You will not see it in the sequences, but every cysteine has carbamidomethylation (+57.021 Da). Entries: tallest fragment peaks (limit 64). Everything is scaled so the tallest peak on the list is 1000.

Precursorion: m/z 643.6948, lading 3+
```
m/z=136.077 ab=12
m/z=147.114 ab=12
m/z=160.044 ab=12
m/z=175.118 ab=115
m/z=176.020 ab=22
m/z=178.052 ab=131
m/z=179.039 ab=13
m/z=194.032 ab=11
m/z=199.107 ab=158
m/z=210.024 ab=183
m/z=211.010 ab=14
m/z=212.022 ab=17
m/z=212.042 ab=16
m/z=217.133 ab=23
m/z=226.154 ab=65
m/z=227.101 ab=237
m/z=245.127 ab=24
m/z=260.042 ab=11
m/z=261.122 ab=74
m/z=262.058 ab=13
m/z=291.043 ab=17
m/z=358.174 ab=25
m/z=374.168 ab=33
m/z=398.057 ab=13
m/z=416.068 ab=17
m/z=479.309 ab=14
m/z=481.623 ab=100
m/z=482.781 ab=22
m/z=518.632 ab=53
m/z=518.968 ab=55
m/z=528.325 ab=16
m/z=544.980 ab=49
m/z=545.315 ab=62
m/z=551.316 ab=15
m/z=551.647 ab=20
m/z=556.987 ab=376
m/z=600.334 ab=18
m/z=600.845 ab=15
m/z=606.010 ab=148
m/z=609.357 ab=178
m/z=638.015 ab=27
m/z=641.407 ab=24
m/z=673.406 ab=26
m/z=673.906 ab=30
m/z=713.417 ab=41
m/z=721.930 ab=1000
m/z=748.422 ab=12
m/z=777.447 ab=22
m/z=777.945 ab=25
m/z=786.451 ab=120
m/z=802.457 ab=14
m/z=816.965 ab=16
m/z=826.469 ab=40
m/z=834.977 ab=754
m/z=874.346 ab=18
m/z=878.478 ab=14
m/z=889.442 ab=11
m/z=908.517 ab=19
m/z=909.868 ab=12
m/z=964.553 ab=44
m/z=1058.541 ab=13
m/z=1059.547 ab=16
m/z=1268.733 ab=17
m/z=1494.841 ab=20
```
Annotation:
- 175.12: y1+
- 528.33: y4+
- 641.41: y5+
- 964.55: y8+
- 482.78: y8++
- 609.36: y10++
- 673.41: y11++
- 721.93: y12++
- 786.45: y13++
- 834.98: y14++
- 556.99: y14+++
- 908.52: y15++
- 606.01: y15+++
- 261.12: b2+
- 358.17: b3+
- 600.85: y10-NH3++
- 713.42: y12-NH3++
- 777.45: y13-H2O++
- 777.95: y13-NH3++
- 826.47: y14-NH3++
- 638.02: prec-NH3+++
- 199.11: int. PE-CO
- 217.13: int. FP-CO
- 226.15: int. PK
- 227.10: int. PE
- 245.13: int. FP
- 374.17: int. FPE
- 479.31: int. PKPR
- 673.91: y11++ isotope
Top candidate: (ac)-AFPEPKPRPPELPQKR
Probability correct: 99%
Mods: acetylation on the N-terminus
Calculated monoisotopic mass: 1928.0632 Da
Protein match: WD repeat domain-containing protein 83 (WDR83, Q9BRX9)
Location: 2-17
Precursor neutral mass: 1928.063 Da

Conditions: The study covers Homo sapiens and Mus musculus. Proteolysis was carried out with trypsin. What were the spectra measured on? Q Exactive.